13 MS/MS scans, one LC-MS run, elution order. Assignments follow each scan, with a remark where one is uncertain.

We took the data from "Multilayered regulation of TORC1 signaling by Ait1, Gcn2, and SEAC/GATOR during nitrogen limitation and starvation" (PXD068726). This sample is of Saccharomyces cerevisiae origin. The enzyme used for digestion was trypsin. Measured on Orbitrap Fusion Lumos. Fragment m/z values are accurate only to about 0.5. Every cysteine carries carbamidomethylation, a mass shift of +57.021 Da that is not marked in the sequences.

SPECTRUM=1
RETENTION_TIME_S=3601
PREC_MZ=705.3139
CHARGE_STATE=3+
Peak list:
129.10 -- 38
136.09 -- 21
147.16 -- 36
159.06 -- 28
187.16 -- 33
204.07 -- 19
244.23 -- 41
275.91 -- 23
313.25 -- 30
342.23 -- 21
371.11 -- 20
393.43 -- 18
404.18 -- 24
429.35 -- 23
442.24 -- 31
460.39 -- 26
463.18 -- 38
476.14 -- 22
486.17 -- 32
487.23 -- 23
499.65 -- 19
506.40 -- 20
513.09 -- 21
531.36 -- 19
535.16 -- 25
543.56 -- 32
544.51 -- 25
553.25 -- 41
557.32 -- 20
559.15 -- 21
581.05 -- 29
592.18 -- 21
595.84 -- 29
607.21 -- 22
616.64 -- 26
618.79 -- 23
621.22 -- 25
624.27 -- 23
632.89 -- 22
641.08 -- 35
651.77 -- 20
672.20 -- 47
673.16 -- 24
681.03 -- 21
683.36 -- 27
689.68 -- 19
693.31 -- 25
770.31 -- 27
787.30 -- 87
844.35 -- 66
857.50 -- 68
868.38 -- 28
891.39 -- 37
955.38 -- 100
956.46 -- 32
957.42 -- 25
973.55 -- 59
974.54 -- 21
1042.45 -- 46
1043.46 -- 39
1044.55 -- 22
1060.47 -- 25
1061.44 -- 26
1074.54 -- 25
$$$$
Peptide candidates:
- RANSNEDGESVSSIQES[+79.9663]PK - 95%
Molecular formula: C80H133N26O39P
Monoisotopic mass: 2112.8961 Da
Measured neutral mass: 2112.920 Da
Peak identities: 129.10: a1 or y1-H2O | 147.16: y1 | 244.23: y2 | 313.25: y3-H3PO4 | 342.23: b3 | 429.35: b4 or y8-H3PO4++ | 442.24: y4-H3PO4 | 672.20: b6 | 673.16: b6 iso1 | 683.36: y6-H3PO4 | 770.31: y7-H3PO4 or b7-NH3 | 787.30: b7 | 844.35: b8 | 857.50: y8-H3PO4 | 868.38: y7 | 955.38: y8 | 956.46: y8 iso1 | 973.55: b9 | 974.54: b9 iso1 | 1060.47: b10

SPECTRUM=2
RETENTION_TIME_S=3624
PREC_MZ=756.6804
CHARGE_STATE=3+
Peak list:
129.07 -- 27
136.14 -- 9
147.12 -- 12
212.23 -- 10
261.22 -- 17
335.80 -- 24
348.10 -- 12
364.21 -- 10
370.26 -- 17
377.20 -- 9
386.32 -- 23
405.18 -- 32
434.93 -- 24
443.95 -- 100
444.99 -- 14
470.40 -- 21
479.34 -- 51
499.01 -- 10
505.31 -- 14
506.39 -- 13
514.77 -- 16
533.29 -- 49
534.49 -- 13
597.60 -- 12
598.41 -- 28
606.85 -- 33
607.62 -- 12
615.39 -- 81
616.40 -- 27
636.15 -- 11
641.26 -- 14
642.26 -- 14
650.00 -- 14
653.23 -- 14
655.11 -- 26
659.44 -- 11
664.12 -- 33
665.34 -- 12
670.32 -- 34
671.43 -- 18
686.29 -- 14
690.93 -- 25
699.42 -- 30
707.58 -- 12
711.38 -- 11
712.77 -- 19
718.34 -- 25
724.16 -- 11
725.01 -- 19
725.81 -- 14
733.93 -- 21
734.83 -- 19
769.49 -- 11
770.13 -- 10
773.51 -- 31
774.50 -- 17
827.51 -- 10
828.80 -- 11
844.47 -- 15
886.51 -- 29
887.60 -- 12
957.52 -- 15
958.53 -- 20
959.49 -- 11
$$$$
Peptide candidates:
- RNVYHTDAAS[+79.9663]DNASAPLGSNK - 95%
Molecular formula: C90H143N30O37P
Monoisotopic mass: 2266.9968 Da
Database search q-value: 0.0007
Measured neutral mass: 2267.019 Da
Peak identities: 129.07: a1 or y1-H2O | 136.14: Imm-Y | 147.12: y1 | 261.22: y2 | 335.80: b5++ | 348.10: y3 | 370.26: b3 | 386.32: b6++ | 405.18: y4 | 443.95: b7++ | 479.34: b8++ | 505.31: a4 | 514.77: b9++ | 533.29: b4 | 606.85: b11-H3PO4++ | 615.39: y6 | 616.40: y6 iso1 | 664.12: b12-H3PO4++ | 670.32: b5 | 671.43: b5 iso1 | 686.29: y7 | 699.42: b13-H3PO4++ | 712.77: b12++ | 724.16: precursor-H3PO4+++ | 773.51: y8 | 774.50: y8 iso1 | 844.47: y9 | 886.51: b7 | 887.60: b7 iso1 | 957.52: b8 | 958.53: y10 | 959.49: y10 iso1

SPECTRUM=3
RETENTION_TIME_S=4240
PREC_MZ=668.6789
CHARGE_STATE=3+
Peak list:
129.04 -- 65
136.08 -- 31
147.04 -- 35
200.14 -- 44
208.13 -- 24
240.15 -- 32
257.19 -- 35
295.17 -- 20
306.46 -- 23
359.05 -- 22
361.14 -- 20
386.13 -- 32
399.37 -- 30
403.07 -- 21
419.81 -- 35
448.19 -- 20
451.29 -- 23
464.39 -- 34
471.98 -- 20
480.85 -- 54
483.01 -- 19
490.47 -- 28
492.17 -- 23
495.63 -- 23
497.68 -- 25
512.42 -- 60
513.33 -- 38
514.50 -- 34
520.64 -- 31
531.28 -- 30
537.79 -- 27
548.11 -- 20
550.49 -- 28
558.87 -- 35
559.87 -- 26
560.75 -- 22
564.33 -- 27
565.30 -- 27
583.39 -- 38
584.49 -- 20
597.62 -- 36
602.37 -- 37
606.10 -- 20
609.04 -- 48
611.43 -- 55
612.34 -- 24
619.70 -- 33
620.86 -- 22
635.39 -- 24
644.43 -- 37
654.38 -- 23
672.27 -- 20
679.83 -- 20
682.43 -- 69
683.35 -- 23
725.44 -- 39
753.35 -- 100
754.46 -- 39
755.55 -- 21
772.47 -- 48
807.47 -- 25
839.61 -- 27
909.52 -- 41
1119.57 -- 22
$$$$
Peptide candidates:
- RNQLVAASS[+79.9663]PQQLQQQK - 70%
- RNQLVAAS[+79.9663]SPQQLQQQK - 25%
Same sequence; the site is what is uncertain.
Measured neutral mass: 2003.015 Da
Peak identities (top candidate): 136.08: b2++ | 147.04: y1 | 200.14: b3++ | 306.46: b5++ | 399.37: b3 | 512.42: b4 | 531.28: y4 | 611.43: b5 | 612.34: b5 iso1 | 644.43: y5 | 682.43: b6 | 683.35: b6 iso1 | 753.35: b7 | 754.46: b7 iso1 | 772.47: y6 | 909.52: b9-H3PO4

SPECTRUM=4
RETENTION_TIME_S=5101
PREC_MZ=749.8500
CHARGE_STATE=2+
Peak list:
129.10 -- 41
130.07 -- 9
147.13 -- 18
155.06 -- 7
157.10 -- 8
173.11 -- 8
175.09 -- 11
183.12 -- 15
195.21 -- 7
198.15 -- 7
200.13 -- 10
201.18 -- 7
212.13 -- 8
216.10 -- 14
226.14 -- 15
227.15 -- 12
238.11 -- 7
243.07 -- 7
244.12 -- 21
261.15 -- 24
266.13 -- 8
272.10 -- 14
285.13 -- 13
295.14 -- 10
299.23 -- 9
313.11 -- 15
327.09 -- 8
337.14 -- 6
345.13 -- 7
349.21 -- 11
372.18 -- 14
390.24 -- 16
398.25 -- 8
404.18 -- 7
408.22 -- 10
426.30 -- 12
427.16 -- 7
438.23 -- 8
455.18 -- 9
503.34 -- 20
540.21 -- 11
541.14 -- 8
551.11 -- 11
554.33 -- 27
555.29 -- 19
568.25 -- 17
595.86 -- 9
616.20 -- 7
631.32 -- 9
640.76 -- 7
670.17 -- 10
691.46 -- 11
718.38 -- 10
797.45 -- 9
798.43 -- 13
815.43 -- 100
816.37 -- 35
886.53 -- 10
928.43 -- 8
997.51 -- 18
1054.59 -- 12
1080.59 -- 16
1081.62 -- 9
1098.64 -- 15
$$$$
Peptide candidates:
- SSQTS[+79.9663]LPSQLENK - 98%
Molecular formula: C58H100N17O27P
Monoisotopic mass: 1497.6712 Da
Measured neutral mass: 1497.685 Da
Peak identities: 129.10: y1-H2O | 147.13: y1 or a2 | 157.10: b2-H2O | 175.09: b2 | 243.07: y2-H2O | 244.12: y2-NH3 | 261.15: y2 | 285.13: b3-H2O | 372.18: y3-H2O | 390.24: y3 | 404.18: b4 | 408.22: y7++ | 503.34: y4 | 631.32: y5 | 718.38: y6 | 797.45: y7-H2O | 798.43: y7-NH3 | 815.43: y7 | 816.37: y7 iso1 | 928.43: y8 | 997.51: y9-H3PO4 | 1098.64: y10-H3PO4

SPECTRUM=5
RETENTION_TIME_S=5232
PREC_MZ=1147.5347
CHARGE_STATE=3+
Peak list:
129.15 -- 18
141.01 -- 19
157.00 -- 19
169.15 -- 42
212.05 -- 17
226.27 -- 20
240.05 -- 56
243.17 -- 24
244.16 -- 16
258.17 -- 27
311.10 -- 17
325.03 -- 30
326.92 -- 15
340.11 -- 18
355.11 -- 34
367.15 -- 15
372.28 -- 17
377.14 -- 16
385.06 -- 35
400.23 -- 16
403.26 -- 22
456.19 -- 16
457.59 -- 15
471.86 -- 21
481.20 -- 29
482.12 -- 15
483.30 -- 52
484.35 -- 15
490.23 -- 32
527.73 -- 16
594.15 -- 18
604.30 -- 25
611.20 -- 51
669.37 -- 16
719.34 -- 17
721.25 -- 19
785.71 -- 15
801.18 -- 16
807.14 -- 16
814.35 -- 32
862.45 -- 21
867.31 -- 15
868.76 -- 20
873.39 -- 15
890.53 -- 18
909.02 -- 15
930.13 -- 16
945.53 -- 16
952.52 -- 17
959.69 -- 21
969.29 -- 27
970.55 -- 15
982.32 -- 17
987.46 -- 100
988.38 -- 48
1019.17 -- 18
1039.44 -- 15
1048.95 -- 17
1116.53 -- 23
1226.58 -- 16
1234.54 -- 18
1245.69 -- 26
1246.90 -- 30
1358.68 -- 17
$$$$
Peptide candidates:
- GESEVSPQEQNQEQGSEPAAIEEPASQNITEK - 90%
Molecular formula: C140H222N40O61
Monoisotopic mass: 3439.5499 Da
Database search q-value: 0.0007
Measured neutral mass: 3439.582 Da
Peak identities: 258.17: y2-H2O | 377.14: y3 | 385.06: b4-H2O | 403.26: b4 | 490.23: y4 | 604.30: y5 | 814.35: b8 | 873.39: y8-NH3 | 890.53: y8 | 987.46: y9 | 988.38: y9 iso1 | 1116.53: y10 | 1245.69: y11 | 1358.68: y12

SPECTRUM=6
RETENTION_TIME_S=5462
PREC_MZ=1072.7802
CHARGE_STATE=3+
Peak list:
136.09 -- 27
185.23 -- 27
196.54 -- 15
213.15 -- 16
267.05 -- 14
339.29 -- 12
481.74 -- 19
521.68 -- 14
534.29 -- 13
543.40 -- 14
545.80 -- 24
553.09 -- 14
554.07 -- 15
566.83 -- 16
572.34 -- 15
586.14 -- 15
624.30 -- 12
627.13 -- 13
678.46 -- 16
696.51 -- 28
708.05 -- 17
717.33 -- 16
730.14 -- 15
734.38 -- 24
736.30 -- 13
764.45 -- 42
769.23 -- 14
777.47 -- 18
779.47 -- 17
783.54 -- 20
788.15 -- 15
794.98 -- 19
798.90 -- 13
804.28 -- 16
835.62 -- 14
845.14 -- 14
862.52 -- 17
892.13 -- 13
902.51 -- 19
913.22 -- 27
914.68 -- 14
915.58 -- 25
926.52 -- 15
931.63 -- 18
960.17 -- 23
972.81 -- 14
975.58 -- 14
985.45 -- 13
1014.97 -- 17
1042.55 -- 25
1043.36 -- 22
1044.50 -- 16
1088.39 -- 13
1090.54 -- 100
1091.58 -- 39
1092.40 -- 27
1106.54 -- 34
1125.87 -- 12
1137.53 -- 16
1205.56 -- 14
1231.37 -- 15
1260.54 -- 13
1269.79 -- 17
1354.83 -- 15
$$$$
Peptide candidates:
- M[+15.9949]S[+79.9663]DEEHTFETADAGSSATYPMQCSALRK - 40%
- M[+15.9949]SDEEHTFETADAGSS[+79.9663]ATYPMQCSALRK - 15%
- M[+15.9949]SDEEHT[+79.9663]FETADAGSSATYPMQCSALRK - 15%
- M[+15.9949]SDEEHTFETADAGS[+79.9663]SATYPMQCSALRK - 10%
Same sequence; the site is what is uncertain.
Measured neutral mass: 3215.319 Da
Peak identities (top candidate): 136.09: Imm-Y | 545.80: y9++ | 553.09: y15+++ or b9-H3PO4++ | 696.51: b12-H3PO4++ | 717.33: y6-NH3 | 734.38: y6 | 764.45: y21+++ | 862.52: y7 | 1014.97: b19-H3PO4++ | 1090.54: y9 | 1091.58: y9 iso1 | 1205.56: b10-H3PO4 | 1354.83: y11

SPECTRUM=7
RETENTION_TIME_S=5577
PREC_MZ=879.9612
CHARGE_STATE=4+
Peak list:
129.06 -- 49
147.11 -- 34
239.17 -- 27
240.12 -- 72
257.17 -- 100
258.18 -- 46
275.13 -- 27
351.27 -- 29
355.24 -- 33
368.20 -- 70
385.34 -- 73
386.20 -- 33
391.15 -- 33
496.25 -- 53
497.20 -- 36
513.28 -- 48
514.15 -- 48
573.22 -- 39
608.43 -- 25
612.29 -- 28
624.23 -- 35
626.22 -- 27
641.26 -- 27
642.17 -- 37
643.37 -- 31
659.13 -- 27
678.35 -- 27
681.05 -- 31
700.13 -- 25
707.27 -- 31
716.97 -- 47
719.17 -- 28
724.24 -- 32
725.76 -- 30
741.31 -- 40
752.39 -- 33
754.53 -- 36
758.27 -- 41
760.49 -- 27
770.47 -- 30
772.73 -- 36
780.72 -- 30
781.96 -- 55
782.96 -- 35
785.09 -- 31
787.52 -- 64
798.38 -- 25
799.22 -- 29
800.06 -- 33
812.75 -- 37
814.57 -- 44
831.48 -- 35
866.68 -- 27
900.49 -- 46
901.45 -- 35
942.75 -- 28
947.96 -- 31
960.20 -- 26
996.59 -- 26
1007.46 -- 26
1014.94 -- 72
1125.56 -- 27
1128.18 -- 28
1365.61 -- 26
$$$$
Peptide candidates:
- VEQQQQQQQQQQQQQLLQQQLLQQQQQK - 90%
Molecular formula: C145H242N50O52
Monoisotopic mass: 3515.7829 Da
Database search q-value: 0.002
Measured neutral mass: 3515.816 Da
Peak identities: 129.06: y1-H2O | 147.11: y1 | 257.17: y2-H2O | 275.13: y2 | 513.28: y4-H2O | 641.26: y5-H2O | 659.13: y5 | 741.31: b6 | 770.47: y6-NH3 | 787.52: y6 | 900.49: y7 | 996.59: y8-NH3 | 1125.56: b9 | 1365.61: b22++

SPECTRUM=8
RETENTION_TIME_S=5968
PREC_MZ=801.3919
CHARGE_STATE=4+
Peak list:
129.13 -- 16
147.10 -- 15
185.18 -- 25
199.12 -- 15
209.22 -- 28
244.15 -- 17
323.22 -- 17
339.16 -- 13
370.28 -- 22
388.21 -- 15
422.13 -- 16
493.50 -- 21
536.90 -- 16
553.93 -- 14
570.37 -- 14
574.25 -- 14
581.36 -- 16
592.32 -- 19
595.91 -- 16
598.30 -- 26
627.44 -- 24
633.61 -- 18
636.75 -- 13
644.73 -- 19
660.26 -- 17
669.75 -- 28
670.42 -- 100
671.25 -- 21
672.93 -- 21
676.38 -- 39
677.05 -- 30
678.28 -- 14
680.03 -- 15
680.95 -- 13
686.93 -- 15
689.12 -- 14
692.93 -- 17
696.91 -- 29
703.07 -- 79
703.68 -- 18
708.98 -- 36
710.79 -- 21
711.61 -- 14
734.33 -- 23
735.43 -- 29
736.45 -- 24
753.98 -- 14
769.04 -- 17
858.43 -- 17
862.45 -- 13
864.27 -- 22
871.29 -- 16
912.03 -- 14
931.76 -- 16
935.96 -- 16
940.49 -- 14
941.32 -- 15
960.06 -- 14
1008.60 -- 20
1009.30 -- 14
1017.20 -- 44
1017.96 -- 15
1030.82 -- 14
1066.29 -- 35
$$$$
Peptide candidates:
- AHNVSTFNNSPGPDNDLIRGST[+79.9663]TEPIQLK - 30%
- AHNVSTFNNSPGPDNDLIRGS[+79.9663]TTEPIQLK - 25%
- AHNVSTFNNSPGPDNDLIRGSTT[+79.9663]EPIQLK - 25%
- AHNVSTFNNS[+79.9663]PGPDNDLIRGSTTEPIQLK - 15%
Same sequence; the site is what is uncertain.
Measured neutral mass: 3201.538 Da
Peak identities (top candidate): 129.13: y1-H2O | 147.10: y1 | 209.22: b2 | 323.22: b3 | 388.21: y3 | 422.13: b4 | 493.50: b9++ | 536.90: b10++ | 581.36: y5-NH3 | 592.32: b6-H2O | 598.30: y5 | 703.07: b20+++ | 871.29: b8 | 940.49: y16++ | 1066.29: y19++

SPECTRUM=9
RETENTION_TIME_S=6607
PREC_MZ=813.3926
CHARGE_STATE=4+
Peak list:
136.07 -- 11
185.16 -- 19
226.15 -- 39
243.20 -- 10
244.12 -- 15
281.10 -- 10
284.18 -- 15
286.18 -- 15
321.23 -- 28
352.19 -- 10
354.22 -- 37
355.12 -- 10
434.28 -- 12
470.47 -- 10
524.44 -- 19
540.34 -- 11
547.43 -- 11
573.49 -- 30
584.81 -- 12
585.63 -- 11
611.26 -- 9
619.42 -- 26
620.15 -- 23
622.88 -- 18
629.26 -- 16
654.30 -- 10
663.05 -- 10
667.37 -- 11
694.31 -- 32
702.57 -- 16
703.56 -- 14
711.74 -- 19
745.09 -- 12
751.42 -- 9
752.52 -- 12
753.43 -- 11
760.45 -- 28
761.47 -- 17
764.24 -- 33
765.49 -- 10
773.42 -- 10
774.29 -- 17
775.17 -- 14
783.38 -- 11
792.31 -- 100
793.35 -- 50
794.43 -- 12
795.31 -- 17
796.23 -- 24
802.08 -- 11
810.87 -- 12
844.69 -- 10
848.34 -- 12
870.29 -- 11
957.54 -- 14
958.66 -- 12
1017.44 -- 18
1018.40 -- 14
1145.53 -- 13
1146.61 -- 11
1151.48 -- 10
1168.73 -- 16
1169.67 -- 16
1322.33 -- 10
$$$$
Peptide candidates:
- RS[+79.9663]SFAYPQQVAITTTPSS[+79.9663]PNSSHVLLSSK - 50%
- RSS[+79.9663]FAYPQQVAITTTPSS[+79.9663]PNSSHVLLSSK - 40%
Same sequence; the site is what is uncertain.
Measured neutral mass: 3249.541 Da
Peak identities (top candidate): 136.07: Imm-Y | 226.15: b2-H3PO4 | 321.23: y3 | 434.28: y4 | 524.44: b9-H3PO4++ | 547.43: y5 | 573.49: b9++ | 584.81: y11++ | 611.26: b5-H2O | 619.42: y12-H3PO4++ | 622.88: b10++ | 629.26: b5 | 663.05: y13-H3PO4++ | 694.31: b6-H3PO4 | 760.45: y14++ | 765.49: y7-H2O or b13++ | 774.29: b6-H2O | 783.38: y7 | 792.31: b6 | 793.35: b6 iso1 | 802.08: y15-H2O++ | 810.87: y15++ | 957.54: y9 | 1017.44: b8 | 1018.40: b8 iso1 | 1145.53: b9 | 1168.73: y11

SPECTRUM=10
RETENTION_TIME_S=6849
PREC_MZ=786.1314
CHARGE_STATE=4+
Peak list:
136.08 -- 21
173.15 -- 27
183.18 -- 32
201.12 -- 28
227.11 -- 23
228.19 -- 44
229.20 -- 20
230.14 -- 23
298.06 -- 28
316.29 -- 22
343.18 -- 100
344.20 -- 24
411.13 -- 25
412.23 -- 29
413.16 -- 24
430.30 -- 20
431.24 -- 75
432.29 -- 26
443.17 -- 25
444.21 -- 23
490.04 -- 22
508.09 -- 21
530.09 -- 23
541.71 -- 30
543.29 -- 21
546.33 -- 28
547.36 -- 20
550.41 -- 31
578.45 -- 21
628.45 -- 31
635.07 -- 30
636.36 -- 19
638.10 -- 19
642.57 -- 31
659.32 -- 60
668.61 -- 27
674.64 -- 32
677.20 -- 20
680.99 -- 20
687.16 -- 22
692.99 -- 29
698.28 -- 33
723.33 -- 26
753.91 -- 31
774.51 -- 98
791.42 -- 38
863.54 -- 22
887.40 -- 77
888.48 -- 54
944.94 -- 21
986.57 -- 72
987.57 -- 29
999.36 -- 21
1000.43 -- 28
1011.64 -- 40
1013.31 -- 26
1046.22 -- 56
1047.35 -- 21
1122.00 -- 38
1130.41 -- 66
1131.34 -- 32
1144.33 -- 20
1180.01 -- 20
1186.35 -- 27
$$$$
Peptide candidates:
- LNDLSLEPAPS[+79.9663]HDEQDGSGLVIDIDQRK - 55%
- LNDLSLEPAPSHDEQDGS[+79.9663]GLVIDIDQRK - 40%
Same sequence; the site is what is uncertain.
Measured neutral mass: 3140.496 Da
Peak identities (top candidate): 228.19: b2 | 343.18: b3 | 431.24: y3 | 432.29: y3 iso1 | 543.29: b5 | 546.33: y4 | 550.41: y9++ | 642.57: y17+++ | 659.32: y5 | 698.28: y18+++ | 774.51: y6 | 887.40: y7 | 888.48: y7 iso1 | 986.57: y8 | 987.57: y8 iso1 | 999.36: b27+++ | 1046.22: y19-H3PO4++ or y18++

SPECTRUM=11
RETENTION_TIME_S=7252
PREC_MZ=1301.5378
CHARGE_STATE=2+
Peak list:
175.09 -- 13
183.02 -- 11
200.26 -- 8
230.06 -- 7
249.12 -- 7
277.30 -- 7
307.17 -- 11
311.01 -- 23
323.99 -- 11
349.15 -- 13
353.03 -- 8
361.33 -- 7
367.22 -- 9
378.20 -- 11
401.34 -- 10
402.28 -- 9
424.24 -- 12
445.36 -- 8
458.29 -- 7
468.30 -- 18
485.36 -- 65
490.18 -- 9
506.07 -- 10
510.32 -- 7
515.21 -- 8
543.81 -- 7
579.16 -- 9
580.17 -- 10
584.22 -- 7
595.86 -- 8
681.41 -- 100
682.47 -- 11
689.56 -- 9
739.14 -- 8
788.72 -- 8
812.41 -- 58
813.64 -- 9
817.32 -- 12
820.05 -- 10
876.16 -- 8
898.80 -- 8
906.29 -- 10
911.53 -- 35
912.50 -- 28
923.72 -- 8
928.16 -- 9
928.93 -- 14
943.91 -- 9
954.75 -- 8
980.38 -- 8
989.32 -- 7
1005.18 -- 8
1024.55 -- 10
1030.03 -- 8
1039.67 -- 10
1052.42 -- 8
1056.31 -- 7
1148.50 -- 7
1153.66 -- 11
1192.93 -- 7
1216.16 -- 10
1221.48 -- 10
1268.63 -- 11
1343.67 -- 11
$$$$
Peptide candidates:
- DNNNGDDDDEDDDEIVMPVPNVR - 99%
Molecular formula: C102H156N30O48S
Monoisotopic mass: 2601.0409 Da
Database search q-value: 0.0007
Measured neutral mass: 2601.061 Da
Peak identities: 175.09: y1 | 230.06: b2 | 458.29: b4 | 468.30: y4-NH3 | 485.36: y4 | 515.21: b5 | 584.22: y5 | 681.41: y6 | 682.47: y6 iso1 | 812.41: y7 | 911.53: y8 | 1024.55: y9 | 1153.66: y10 | 1268.63: y11

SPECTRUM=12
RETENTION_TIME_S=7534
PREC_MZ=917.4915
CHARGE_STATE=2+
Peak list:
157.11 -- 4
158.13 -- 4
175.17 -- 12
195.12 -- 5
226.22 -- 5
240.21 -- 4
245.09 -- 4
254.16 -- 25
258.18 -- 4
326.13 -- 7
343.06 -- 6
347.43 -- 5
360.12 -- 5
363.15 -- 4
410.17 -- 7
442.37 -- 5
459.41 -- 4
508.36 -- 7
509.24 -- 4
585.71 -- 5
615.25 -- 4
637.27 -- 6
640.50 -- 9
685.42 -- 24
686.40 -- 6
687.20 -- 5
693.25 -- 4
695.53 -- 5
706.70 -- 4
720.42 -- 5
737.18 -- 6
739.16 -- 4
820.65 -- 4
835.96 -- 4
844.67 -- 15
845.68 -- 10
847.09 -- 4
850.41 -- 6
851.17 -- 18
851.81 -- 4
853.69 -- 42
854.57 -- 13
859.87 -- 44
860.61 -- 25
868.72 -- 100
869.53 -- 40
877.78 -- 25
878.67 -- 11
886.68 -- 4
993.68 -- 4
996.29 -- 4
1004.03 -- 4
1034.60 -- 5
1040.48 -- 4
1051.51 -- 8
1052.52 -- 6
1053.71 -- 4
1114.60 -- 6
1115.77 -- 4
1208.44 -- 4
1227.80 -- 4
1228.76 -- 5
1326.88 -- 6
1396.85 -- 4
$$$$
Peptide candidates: unidentified
Measured neutral mass: 1832.968 Da

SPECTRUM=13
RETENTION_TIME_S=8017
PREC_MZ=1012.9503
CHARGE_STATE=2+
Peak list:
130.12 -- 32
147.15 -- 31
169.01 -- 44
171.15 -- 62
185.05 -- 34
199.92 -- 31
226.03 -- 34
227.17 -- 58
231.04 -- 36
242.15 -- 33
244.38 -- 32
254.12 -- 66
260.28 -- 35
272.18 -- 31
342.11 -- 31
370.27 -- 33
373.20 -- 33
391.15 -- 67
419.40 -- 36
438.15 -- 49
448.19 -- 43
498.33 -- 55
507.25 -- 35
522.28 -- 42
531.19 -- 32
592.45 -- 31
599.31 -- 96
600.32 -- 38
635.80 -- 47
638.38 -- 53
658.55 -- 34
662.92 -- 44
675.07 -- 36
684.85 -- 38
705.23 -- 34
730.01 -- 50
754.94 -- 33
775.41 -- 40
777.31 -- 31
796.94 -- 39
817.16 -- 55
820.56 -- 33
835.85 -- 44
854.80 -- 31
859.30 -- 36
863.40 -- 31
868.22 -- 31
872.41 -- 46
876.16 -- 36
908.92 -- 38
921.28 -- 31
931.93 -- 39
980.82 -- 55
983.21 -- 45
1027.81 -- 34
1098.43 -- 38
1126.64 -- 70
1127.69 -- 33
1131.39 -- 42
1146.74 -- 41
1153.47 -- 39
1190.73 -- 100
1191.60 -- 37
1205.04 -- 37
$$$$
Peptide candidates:
- TS[+79.9663]TFCGTPEFM[+15.9949]APEILK - 50%
- T[+79.9663]STFCGTPEFM[+15.9949]APEILK - 25%
- TST[+79.9663]FCGTPEFM[+15.9949]APEILK - 10%
- TSTFCGT[+79.9663]PEFM[+15.9949]APEILK - 10%
Same sequence; the site is what is uncertain.
Measured neutral mass: 2023.886 Da
Peak identities (top candidate): 147.15: y1 | 171.15: b2-H3PO4 | 242.15: y2-H2O | 260.28: y2 | 272.18: b3-H3PO4 | 342.11: a3 | 373.20: y3 | 599.31: y5 | 600.32: y5 iso1 | 675.07: y12++ | 754.94: y13++ | 817.16: b7-H2O or y7 | 1190.73: y10 | 1191.60: y10 iso1